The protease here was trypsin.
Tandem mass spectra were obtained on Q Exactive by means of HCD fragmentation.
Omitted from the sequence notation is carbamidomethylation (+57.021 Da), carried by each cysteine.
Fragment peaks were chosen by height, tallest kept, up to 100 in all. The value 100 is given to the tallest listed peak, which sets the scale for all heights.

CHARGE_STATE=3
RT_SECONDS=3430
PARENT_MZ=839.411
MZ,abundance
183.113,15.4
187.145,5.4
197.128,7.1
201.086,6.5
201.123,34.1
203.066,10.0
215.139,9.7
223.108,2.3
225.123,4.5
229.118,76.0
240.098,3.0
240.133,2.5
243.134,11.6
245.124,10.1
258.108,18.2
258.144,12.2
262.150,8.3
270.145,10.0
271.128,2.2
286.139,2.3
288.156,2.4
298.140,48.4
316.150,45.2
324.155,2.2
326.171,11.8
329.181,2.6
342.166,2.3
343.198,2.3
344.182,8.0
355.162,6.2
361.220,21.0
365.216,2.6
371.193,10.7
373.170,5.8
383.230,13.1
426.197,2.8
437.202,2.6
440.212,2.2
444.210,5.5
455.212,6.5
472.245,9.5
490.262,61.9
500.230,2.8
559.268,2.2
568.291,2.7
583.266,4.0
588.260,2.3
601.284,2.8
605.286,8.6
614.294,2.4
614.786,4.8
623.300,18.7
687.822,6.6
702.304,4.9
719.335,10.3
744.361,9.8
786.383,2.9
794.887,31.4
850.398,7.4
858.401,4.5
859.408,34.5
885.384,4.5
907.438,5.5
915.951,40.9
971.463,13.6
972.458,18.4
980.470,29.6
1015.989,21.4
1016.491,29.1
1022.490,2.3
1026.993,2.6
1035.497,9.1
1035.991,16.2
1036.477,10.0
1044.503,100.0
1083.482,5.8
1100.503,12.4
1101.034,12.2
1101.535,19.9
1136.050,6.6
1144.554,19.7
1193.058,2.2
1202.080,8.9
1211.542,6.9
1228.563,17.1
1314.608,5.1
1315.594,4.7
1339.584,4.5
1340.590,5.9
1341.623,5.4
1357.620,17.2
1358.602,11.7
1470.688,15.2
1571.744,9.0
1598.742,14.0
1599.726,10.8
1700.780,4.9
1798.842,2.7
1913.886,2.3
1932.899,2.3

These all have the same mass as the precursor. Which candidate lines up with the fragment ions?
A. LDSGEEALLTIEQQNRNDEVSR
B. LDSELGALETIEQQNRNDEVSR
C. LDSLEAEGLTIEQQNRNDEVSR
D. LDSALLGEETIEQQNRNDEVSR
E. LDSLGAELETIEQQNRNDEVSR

LDSLGAELETIEQQNRNDEVSR, option E. Matched b and y ions per candidate: 17 for A, 17 for B, 16 for C, 16 for D and 20 for E.

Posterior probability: 99%
Peaks accounted for:
262.150 → y2+ +SR
361.220 → y3+ +V
490.262 → y4+ +E
605.286 → y5+ +D
719.335 → y6+ +N
559.268 → y9++ +QNR
623.300 → y10++ +Q
687.822 → y11++ +E
744.361 → y12++ +I
794.887 → y13++ +T
859.408 → y14++ +E
915.951 → y15++ +L
980.470 → y16++ +E
1015.989 → y17++ +A
1044.503 → y18++ +G
1101.034 → y19++ +L
1144.554 → y20++ +S
1202.080 → y21++ +D
229.118 → b2+ +LD
316.150 → b3+ +S
245.124 → y2-NH3+
588.260 → y5-NH3+
702.304 → y6-NH3+
858.401 → y7-NH3+
971.463 → y8-H2O+
972.458 → y8-NH3+
1100.503 → y9-NH3+
1228.563 → y10-NH3+
614.294 → y10-H2O++
614.786 → y10-NH3++
1357.620 → y11-NH3+
1470.688 → y12-NH3+
1571.744 → y13-NH3+
1700.780 → y14-NH3+
850.398 → y14-H2O++
907.438 → y15-NH3++
1035.497 → y18-H2O++
1035.991 → y18-NH3++
1136.050 → y20-NH3++
1193.058 → y21-H2O++
298.140 → b3-H2O+
201.123 → a2+
288.156 → a3+
187.145 → int TI-CO
197.128 → int TI-H2O
201.086 → int AE
203.066 → int DS
215.139 → int TI
225.123 → int EL-H2O
240.098 → int EQ-H2O
240.133 → int SLG-H2O
243.134 → int EL
258.108 → int EQ
258.144 → int SLG
326.171 → int LET-H2O
329.181 → int SLGA
344.182 → int LET
371.193 → int IEQ
373.170 → int DSLG
1016.491 → y17++ iso1
1101.535 → y19++ iso1